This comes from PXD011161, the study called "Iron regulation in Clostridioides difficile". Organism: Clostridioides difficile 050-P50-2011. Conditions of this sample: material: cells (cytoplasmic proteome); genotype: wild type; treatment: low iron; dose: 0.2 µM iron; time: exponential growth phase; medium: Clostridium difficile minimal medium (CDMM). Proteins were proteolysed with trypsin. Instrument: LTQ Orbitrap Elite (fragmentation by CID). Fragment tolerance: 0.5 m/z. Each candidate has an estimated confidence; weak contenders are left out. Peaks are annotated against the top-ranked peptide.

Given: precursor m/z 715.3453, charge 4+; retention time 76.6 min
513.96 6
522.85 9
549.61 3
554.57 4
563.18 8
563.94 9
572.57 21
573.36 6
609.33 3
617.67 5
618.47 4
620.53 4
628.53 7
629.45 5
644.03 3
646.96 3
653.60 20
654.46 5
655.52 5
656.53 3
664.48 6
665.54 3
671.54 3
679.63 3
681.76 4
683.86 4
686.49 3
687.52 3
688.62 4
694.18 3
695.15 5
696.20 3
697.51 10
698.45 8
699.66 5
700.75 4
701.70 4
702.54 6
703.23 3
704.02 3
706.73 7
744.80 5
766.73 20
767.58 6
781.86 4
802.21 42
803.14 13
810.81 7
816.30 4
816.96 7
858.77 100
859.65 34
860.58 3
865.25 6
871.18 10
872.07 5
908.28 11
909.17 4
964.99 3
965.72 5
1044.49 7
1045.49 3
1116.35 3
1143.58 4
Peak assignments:
m/z 522.85: b(9)^2
m/z 572.57: b(10)^2
m/z 653.60: y(11)^2
m/z 766.73: y(13)^2
m/z 802.21: y(14)^2
m/z 858.77: y(15)^2 or y(7)
m/z 871.18: y(23)^3
m/z 908.28: y(16)^2
m/z 1044.49: b(9)
m/z 1045.49: b(9) 13C
m/z 1143.58: b(10)
Leading candidate: M[Oxidation]TYSETSNNVLALLAQTFDDKTHSR 90%
Molecular formula: C121H192N34O44S; Monoisotopic mass: 2857.3552 Da; Backbone bonds with an ion: 6 of 24; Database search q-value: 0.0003; Neutral mass: 2857.352 Da; Residues whose order the peaks leave open: M1-T2, Y3-N9, A15-R25